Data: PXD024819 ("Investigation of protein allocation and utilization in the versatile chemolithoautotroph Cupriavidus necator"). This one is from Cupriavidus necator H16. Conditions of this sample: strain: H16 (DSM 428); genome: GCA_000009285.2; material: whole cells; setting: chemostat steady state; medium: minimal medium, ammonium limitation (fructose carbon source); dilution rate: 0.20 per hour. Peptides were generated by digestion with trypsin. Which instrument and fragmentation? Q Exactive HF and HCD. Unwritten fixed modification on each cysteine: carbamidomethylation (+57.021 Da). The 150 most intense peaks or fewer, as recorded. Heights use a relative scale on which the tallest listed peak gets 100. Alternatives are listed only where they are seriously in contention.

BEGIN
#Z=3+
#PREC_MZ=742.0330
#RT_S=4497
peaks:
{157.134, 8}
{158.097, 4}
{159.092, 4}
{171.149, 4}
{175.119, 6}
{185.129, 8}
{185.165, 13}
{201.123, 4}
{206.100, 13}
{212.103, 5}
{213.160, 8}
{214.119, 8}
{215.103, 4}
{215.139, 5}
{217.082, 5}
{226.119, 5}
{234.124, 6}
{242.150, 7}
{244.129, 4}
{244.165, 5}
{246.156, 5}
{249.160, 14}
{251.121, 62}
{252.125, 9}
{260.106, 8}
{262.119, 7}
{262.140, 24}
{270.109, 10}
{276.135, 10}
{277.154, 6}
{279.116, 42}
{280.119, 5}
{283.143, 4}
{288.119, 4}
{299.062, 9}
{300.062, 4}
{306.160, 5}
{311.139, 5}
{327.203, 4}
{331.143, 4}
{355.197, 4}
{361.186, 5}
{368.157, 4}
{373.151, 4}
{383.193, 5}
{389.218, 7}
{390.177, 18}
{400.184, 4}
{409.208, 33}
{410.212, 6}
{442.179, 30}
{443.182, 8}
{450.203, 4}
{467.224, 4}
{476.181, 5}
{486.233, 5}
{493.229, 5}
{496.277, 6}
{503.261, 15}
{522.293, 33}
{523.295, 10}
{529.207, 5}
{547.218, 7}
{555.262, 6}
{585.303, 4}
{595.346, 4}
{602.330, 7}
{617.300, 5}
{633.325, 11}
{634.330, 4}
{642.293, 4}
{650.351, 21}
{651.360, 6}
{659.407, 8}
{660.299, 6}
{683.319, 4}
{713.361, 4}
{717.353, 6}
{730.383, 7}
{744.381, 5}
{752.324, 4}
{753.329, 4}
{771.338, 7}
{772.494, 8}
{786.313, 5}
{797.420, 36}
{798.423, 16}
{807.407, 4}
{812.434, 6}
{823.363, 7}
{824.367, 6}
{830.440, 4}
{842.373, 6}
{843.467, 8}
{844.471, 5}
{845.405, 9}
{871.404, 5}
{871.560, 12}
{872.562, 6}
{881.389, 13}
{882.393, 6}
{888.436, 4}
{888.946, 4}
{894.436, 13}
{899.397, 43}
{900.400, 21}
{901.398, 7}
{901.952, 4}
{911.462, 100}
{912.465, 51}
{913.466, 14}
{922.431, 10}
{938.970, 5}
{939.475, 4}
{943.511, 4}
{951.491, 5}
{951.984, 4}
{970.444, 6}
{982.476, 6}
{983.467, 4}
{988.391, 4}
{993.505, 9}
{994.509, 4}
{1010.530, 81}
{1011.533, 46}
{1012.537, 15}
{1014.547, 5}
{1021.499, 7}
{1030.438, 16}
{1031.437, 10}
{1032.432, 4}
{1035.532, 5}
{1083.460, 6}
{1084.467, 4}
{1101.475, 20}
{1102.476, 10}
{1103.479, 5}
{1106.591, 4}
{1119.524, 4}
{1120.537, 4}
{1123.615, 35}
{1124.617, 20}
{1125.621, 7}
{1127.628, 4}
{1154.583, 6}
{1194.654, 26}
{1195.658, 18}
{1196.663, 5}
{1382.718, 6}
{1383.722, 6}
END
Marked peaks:
ion	m/z
y7	911.462
y8	1010.530
a2	251.121
y7 13C	912.465
y8 13C	1011.533
b8	899.397
b2	279.116
y6	797.420
y9	1123.615
y4	522.293
y3	409.208
b3	442.179
y10	1194.654
y2	262.140
y5	650.351
b8 13C	900.400
b10	1101.475
y9 13C	1124.617
y10 13C	1195.658
int(NFQ)	390.177
y6 13C	798.423
b9	1030.438
y8 13C2	1012.537
int(NFQL)	503.261
int(YI-CO)	249.160
y7 13C2	913.466
int(LV-CO)	185.165
b8-H2O	881.389
y7-NH3	894.436
y5-NH3	633.325
b10 13C	1102.476
int(FQ)	276.135
b9 13C	1031.437
int(TDA-H2O)	270.109
y4 13C	523.295
a2 13C	252.125
y8-NH3	993.505
int(AL-CO)	157.134
int(VN)	214.119
b3 13C	443.182
int(AGM)	260.106
int(LV)	213.160
int(AL)	185.129
b6	771.338
y9 13C2	1125.621
int(QL)	242.150
b8 13C2	901.398
int(NF)	262.119
int(FQL)	389.218
int(NF-CO)	234.124
y12	1382.718
b7	842.373
y3 13C	410.212
b8-H2O 13C	882.393
b10-H2O	1083.460
int(YI)	277.154
b4	555.262
y5 13C	651.360
y12 13C	1383.722
b2 13C	280.119
y10 13C2	1196.663
int(FY)	311.139
int(VNF)	361.186
int(YITD)	493.229
a8	871.404
b10 13C2	1103.479
int(TD)	217.082
int(IT)	215.139
y5-NH3 13C	634.330
b6-H2O	753.329
int(LVN)	327.203
b10-H2O 13C	1084.467
y9-NH3	1106.591
y2-H2O	244.129
b9 13C2	1032.432
int(TDA)	288.119
y8-NH3 13C	994.509
int(FY-CO)	283.143
int(AGMA)	331.143
Leading candidate: MFYITDAGMALVNFQLFDK [almost certain, 99%]
Elemental formula: C104H154N22O28S2
Calculated monoisotopic mass: 2223.0744 Da
Explained intensity: 76%
Protein: Uncharacterized protein (H16_A2510, Q0K8S3)
Position in protein: 77-95